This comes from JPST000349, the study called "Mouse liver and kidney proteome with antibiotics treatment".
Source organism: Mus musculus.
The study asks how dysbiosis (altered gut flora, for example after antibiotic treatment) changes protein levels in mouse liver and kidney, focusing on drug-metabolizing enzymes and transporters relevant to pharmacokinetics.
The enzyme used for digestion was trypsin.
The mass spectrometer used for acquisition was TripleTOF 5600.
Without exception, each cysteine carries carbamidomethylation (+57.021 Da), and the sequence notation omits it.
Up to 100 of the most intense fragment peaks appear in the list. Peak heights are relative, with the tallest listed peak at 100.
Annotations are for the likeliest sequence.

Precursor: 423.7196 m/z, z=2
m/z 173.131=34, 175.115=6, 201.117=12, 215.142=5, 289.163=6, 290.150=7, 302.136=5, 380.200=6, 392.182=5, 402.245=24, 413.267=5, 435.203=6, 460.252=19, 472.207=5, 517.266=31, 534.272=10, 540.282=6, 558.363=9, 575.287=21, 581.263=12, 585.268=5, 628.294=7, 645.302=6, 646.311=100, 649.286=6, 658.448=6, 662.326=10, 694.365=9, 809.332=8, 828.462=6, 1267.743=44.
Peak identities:
y1 +R	175.12
y2 +N	289.16
y3 +L	402.25
y4 +D	517.27
y5 +E	646.31
y6²⁺ +L	380.20
y5-H2O	628.29
a2	173.13
Suggested sequence: SLEDLNR (95%)
Molecular formula: C34H59N11O14
Calculated monoisotopic mass: 845.4243 Da
Precursor mass error: +0.4 ppm
Matched intensity: 49%
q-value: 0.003
From protein: Apolipoprotein A-IV (Apoa4, P06728)
Protein's organism: Mus musculus
Observed mass: 845.425 Da
Order not fixed by the main ion series: none